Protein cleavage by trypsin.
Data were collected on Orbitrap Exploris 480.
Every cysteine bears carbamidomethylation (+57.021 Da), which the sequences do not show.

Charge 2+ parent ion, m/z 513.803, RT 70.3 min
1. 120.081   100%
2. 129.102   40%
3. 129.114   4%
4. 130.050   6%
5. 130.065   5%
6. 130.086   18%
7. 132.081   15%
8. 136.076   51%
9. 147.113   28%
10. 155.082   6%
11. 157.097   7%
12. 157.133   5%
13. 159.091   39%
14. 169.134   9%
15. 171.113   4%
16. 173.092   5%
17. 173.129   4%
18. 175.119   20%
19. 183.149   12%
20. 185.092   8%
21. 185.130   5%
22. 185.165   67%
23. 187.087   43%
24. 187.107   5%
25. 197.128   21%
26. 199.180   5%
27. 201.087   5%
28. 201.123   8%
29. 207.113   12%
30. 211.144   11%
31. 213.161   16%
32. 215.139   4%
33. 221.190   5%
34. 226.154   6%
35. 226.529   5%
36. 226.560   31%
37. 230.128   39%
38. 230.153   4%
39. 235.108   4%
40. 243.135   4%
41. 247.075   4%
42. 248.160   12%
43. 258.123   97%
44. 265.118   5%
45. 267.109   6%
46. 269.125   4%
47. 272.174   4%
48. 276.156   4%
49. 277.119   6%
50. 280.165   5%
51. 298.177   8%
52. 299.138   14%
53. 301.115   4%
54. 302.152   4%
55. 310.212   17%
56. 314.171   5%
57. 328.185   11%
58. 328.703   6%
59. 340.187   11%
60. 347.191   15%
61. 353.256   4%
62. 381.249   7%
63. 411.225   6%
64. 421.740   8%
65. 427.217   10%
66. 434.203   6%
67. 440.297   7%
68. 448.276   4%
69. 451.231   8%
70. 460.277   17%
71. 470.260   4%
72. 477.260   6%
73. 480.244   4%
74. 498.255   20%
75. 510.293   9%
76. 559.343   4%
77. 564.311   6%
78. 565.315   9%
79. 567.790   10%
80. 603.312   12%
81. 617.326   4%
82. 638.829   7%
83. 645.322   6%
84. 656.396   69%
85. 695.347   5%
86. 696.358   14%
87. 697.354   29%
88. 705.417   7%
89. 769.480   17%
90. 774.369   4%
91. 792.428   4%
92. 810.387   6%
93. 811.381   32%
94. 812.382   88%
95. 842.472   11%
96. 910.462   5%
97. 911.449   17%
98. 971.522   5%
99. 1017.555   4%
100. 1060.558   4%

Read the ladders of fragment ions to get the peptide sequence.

The 2+ precursor at m/z 513.803 corresponds to a neutral mass of 1025.591 Da.

y series (read from the C-terminus; start 19.018, water plus a proton):
y1 147.113: +128.095 = K
y2 276.156: +129.043 = E
y3 347.191: +71.035 = A
y4 460.277: +113.086 = L/I
y5 559.343: +99.066 = V
y6 656.396: +97.053 = P
y7 769.480: +113.084 = L/I
The last y ion falls 257.12 short of MH+, which corresponds to tentatively A + W, or E + K, or E + Q, order unknown

The steps fix <257.12>LPVLAEK, where a mass stands for residues that they leave open. Any L could be I.

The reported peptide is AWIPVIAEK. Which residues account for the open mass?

- AW: calculated 257.116, observed 257.12
Calculated mass 1025.591 Da; observed 1025.591 Da.

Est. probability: 0.99
Peak assignments:
  147.113 y1 +K
  276.156 y2 +E
  347.191 y3 +A
  460.277 y4 +I
  559.343 y5 +V
  656.396 y6 +P
  328.703 y6^2+
  769.480 y7 +I
  258.123 b2 +AW
  129.102 y1-18
  130.086 y1-17
  230.128 a2
  310.212 internal IPV
  314.171 internal IAE
  381.249 internal PVIA
  510.293 internal PVIAE
  159.091 immonium W